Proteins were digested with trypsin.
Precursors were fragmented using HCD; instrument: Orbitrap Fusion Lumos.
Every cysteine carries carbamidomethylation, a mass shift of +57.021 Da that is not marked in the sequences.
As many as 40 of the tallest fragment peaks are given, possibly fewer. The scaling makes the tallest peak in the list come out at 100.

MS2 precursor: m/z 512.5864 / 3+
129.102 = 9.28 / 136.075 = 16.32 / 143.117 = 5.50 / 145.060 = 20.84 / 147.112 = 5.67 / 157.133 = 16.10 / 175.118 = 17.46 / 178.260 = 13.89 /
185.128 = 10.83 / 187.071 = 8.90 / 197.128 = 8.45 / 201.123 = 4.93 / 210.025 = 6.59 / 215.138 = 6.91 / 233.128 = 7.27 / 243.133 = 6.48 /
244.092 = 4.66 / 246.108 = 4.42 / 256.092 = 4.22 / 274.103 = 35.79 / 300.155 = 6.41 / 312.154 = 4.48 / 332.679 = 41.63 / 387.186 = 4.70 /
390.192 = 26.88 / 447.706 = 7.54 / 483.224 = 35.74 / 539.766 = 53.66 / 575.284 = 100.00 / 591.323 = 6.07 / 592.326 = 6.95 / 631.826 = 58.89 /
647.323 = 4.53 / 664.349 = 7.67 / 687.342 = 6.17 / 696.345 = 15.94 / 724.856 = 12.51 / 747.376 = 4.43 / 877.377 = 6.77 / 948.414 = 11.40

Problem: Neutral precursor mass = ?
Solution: Neutral mass: 1534.737 Da; formula: (m/z − 1.00728) × 3.

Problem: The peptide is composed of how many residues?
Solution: Residues: 14.

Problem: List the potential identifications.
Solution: {"SGELAIADDFGRER": "near certain"}

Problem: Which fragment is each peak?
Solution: 175.118 = y1+, 664.349 = y5+, 332.679 = y5++, 390.192 = y6++, 447.706 = y7++, 483.224 = y8++, 539.766 = y9++, 575.284 = y10++, 631.826 = y11++, 696.345 = y12++, 724.856 = y13++, 145.060 = b2+, 274.103 = b3+, 387.186 = b4+, 647.323 = y5-NH3+, 877.377 = y7-NH3+, 948.414 = y8-NH3+, 687.342 = y12-H2O++, 256.092 = b3-H2O+, 246.108 = a3+, 157.133 = internal LA-CO, 185.128 = internal LA, 187.071 = internal GE, 215.138 = internal EL-CO, 243.133 = internal EL, 300.155 = internal GEL

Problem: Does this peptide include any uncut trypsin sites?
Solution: Cleavage did not occur after R12; the total is 1.

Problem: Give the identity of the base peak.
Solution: m/z 575.284 represents y10++, namely the last 10 residues (AIADDFGRER), charge 2+.